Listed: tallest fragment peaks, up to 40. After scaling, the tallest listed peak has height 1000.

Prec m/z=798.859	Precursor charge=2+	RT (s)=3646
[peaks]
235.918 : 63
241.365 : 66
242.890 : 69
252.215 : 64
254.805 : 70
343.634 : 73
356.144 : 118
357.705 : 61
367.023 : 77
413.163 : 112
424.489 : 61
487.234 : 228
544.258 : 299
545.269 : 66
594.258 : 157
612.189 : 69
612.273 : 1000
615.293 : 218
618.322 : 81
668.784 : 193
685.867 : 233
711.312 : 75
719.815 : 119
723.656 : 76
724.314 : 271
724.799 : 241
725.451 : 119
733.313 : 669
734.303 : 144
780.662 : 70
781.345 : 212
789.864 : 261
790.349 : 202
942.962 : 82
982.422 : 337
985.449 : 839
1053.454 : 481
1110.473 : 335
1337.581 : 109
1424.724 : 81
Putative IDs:
1. SASAHGTPGSEAGPEEL, probability 0.90
Chemical formula: C65H101N19O28
Share of listed intensity explained: 72%
Species: Homo sapiens
What each peak is: 356.144 = int. PEE, 413.163 = int. GPEE, 487.234 = y4, 544.258 = y5, 594.258 = b7-H2O, 612.273 = b7, 615.293 = y6, 668.784 = b15++, 719.815 = y15++, 724.314 = b16-H2O++, 733.313 = b16++, 789.864 = prec-H2O++, 790.349 = prec-NH3++, 982.422 = b11, 985.449 = y10, 1053.454 = b12, 1110.473 = b13

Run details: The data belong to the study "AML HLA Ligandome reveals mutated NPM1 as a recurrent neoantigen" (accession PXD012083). Source species: Homo sapiens. Sample conditions: material: peripheral blood mononuclear cells; clinical group: acute myeloid leukemia; extract: HLA-bound peptides (immunoprecipitation). Digestion: none; peptides measured without protease treatment. Acquired with CID fragmentation.